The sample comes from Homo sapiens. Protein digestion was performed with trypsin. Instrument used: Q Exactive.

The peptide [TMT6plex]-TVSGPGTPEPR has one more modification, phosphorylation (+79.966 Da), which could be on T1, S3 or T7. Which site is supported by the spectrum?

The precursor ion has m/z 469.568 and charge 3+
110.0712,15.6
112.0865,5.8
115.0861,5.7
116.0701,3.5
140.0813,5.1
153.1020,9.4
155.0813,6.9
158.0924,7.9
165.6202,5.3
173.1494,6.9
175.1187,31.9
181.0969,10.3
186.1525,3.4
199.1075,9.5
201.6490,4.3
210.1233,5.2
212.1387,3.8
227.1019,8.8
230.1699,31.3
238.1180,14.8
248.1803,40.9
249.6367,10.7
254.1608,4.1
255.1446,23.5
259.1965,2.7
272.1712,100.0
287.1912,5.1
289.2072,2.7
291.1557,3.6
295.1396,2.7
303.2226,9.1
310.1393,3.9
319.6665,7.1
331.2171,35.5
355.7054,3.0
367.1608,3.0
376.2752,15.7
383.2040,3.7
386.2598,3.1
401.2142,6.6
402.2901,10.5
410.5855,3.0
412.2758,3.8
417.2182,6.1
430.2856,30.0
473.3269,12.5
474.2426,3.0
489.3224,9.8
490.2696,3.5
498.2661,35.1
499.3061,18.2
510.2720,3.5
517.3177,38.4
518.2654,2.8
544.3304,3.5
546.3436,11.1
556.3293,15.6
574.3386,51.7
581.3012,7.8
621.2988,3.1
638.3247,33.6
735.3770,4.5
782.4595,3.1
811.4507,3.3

b3 at 517.3177 and b4 at 574.3386 will fit T7 but will not fit S3. ion(s): b1 at 331.2171, b3 at 517.3177 and b4 at 574.3386 | fits: T7 | does not fit: T1. With the modification at T7, the peptide reads [TMT6plex]-TVSGPGT[Phospho]PEPR.

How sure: confident, 99%
Fragment assignments:
* 112.0865 = imm(R-17)
* 155.0813 = int GP
* 158.0924 = y1-17
* 175.1187 = y1
* 199.1075 = int PE-28
* 227.1019 = int PE
* 230.1699 = tag ion
* 249.6367 = y4^2
* 254.1608 = y2-18
* 255.1446 = y2-17
* 272.1712 = y2
* 291.1557 = y5-98^2
* 303.2226 = a1
* 319.6665 = y6-98^2
* 331.2171 = b1
* 383.2040 = y3-18
* 401.2142 = y3
* 402.2901 = a2
* 412.2758 = b2-18
* 430.2856 = b2
* 489.3224 = a3
* 498.2661 = y4
* 499.3061 = b3-18
* 517.3177 = b3
* 546.3436 = a4
* 556.3293 = b4-18
* 574.3386 = b4
* 581.3012 = y5-98
* 638.3247 = y6-98
* 735.3770 = y7-98
* 811.4507 = b7-98